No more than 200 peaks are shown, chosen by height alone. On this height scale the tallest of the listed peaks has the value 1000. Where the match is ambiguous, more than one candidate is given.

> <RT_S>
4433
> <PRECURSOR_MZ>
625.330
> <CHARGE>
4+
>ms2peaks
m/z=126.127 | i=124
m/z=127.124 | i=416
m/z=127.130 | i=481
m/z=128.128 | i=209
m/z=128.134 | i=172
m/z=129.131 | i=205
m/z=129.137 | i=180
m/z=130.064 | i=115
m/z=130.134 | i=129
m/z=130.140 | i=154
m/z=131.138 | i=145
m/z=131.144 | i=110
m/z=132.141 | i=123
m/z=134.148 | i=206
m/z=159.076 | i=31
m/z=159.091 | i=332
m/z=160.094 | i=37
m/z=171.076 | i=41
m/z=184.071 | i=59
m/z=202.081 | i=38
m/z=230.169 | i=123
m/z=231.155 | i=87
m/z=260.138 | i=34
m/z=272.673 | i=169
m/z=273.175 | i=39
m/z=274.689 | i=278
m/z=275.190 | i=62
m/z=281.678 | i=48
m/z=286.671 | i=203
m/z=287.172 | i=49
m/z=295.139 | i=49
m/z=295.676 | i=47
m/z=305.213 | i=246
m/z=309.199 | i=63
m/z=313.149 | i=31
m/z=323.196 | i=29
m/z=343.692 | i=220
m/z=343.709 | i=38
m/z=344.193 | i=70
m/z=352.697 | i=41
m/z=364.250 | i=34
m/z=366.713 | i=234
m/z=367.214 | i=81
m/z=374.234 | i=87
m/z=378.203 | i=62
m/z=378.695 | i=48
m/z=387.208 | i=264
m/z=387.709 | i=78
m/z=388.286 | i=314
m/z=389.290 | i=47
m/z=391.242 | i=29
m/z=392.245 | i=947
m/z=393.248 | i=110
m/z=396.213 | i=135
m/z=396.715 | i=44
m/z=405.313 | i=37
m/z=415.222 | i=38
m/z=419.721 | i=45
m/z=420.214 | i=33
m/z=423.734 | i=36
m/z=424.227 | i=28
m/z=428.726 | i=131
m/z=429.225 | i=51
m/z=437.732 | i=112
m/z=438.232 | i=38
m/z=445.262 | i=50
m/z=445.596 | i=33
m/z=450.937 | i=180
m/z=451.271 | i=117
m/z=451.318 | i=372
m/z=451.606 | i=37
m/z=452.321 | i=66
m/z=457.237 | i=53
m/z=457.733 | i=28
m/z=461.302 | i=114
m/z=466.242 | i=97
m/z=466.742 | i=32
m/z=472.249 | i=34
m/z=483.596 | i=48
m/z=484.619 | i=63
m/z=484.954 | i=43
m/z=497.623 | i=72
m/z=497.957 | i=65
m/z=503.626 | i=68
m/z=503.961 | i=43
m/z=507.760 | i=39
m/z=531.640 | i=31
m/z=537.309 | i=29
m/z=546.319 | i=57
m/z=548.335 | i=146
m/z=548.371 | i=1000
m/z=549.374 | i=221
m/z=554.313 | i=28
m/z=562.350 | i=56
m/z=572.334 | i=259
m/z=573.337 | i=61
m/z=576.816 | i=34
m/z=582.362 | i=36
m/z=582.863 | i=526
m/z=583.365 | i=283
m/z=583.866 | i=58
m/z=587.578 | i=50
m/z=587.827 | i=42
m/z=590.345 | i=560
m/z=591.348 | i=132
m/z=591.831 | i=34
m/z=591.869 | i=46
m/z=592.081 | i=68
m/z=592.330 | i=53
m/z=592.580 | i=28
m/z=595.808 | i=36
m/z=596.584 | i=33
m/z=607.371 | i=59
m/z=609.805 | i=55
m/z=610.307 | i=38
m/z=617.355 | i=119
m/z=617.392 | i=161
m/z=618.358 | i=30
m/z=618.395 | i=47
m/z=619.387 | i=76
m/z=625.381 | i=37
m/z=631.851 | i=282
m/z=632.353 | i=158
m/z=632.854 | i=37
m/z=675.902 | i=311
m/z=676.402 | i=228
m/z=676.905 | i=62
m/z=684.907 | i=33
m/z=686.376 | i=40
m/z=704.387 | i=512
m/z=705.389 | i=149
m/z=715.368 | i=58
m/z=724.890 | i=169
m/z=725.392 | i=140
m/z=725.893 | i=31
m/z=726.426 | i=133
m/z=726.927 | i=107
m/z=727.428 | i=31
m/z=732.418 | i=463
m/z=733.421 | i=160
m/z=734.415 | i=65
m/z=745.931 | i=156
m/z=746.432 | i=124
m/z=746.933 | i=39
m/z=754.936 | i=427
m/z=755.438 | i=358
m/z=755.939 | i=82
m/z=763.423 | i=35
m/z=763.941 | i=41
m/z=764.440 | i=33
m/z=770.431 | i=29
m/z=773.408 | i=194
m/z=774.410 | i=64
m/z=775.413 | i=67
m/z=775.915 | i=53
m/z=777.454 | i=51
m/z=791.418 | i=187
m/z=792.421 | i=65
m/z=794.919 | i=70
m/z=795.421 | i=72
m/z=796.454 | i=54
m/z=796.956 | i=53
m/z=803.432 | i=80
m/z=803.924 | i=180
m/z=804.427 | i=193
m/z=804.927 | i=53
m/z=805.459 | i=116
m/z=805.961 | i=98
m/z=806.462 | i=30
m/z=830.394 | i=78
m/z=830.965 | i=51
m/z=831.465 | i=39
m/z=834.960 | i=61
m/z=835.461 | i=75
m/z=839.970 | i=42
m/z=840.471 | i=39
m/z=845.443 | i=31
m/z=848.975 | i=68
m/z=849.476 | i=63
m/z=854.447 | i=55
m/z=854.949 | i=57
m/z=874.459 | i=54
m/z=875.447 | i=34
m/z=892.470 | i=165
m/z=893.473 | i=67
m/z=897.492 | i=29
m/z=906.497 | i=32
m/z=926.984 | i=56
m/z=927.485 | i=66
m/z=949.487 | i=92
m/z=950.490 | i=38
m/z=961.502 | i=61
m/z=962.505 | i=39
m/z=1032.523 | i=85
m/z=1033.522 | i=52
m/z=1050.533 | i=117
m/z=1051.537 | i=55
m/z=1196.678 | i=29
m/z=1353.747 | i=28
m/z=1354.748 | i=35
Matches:
1) (tmtpro)-SPTNSTGTWK(tmtpro)DS(ph)PK(tmtpro)	99%
Mods: a TMTpro tag on the N-terminus, a TMTpro tag on K10, phosphorylation on S12 and a TMTpro tag on K14
Theoretical neutral mass: 2497.3036 Da
Intensity explained: 73%
Bond coverage: 12 of 13
Measured neutral mass: 2497.291 Da
Order taken from the database: P2-T3
Annotated peaks:
| m/z | ion |
|---|---|
| 126.127 | tag reporter |
| 127.124 | tag reporter |
| 127.130 | tag reporter |
| 128.128 | tag reporter |
| 128.134 | tag reporter |
| 129.131 | tag reporter |
| 129.137 | tag reporter |
| 130.134 | tag reporter |
| 130.140 | tag reporter |
| 131.138 | tag reporter |
| 131.144 | tag reporter |
| 132.141 | tag reporter |
| 134.148 | tag reporter |
| 159.076 | internal-TG |
| 159.091 | Imm-W |
| 160.094 | Imm-W M+1 |
| 184.071 | internal-NS-18 |
| 202.081 | internal-NS |
| 274.689 | y2^2+ |
| 275.190 | y2^2+ M+1 |
| 295.139 | internal-PTN-18 |
| 305.213 | cleaved tag |
| 309.199 | y3-98^2+ |
| 313.149 | internal-PTN |
| 364.250 | a1 |
| 366.713 | y4-98^2+ |
| 367.214 | y4-98^2+ M+1 |
| 392.245 | b1 |
| 393.248 | b1 M+1 |
| 451.318 | y1 |
| 452.321 | y1 M+1 |
| 461.302 | a2 |
| 483.596 | y6^3+ |
| 548.335 | internal-K(tmtpro)D |
| 548.371 | y2 |
| 549.374 | y2 M+1 |
| 562.350 | a3 |
| 572.334 | b3-18 |
| 573.337 | b3-18 M+1 |
| 582.863 | y5-98^2+ |
| 583.365 | y5-98^2+ M+1 |
| 583.866 | y5-98^2+ M+2 |
| 590.345 | b3 |
| 591.348 | b3 M+1 |
| 617.392 | y3-98 |
| 618.395 | y3-98 M+1 |
| 619.387 | internal-WK(tmtpro) |
| 631.851 | y5^2+ |
| 632.353 | y5^2+ M+1 |
| 632.854 | y5^2+ M+2 |
| 675.902 | y6-98^2+ |
| 676.402 | y6-98^2+ M+1 |
| 676.905 | y6-98^2+ M+2 |
| 686.376 | b4-18 |
| 704.387 | b4 |
| 705.389 | b4 M+1 |
| 715.368 | y3 |
| 724.890 | y6^2+ |
| 725.392 | y6^2+ M+1 |
| 725.893 | y6^2+ M+2 |
| 726.426 | y7-98^2+ |
| 726.927 | y7-98^2+ M+1 |
| 727.428 | y7-98^2+ M+2 |
| 732.418 | y4-98 |
| 733.421 | y4-98 M+1 |
| 734.415 | internal-WK(tmtpro)D |
| 754.936 | y8-98^2+ |
| 755.438 | y8-98^2+ M+1 |
| 755.939 | y8-98^2+ M+2 |
| 763.423 | a5 |
| 773.408 | b5-18 |
| 774.410 | b5-18 M+1 |
| 775.413 | y7^2+ |
| 775.915 | y7^2+ M+1 |
| 777.454 | internal-GTWK(tmtpro) |
| 791.418 | b5 |
| 792.421 | b5 M+1 |
| 794.919 | y8-18^2+ |
| 795.421 | y8-18^2+ M+1 |
| 803.924 | y8^2+ |
| 804.427 | y8^2+ M+1 |
| 804.927 | y8^2+ M+2 |
| 805.459 | y9-98^2+ |
| 805.961 | y9-98^2+ M+1 |
| 806.462 | y9-98^2+ M+2 |
| 830.394 | y4 |
| 834.960 | b10^2+ |
| 835.461 | internal-TWK(tmtpro)D |
| 845.443 | y9-18^2+ |
| 848.975 | y10-98^2+ |
| 849.476 | y10-98^2+ M+1 |
| 854.447 | y9^2+ |
| 854.949 | y9^2+ M+1 |
| 874.459 | b6-18 |
| 875.447 | b6-17 |
| 892.470 | b6 |
| 893.473 | b6 M+1 |
| 926.984 | b12-98^2+ |
| 927.485 | b12-98^2+ M+1 |
| 949.487 | b7 |
| 950.490 | b7 M+1 |
| 1032.523 | b8-18 |
| 1033.522 | b8-18 M+1 |
| 1050.533 | b8 |
| 1051.537 | b8 M+1 |

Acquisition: Sample details: fraction: 6. Protease: trypsin. Fragmentation by HCD.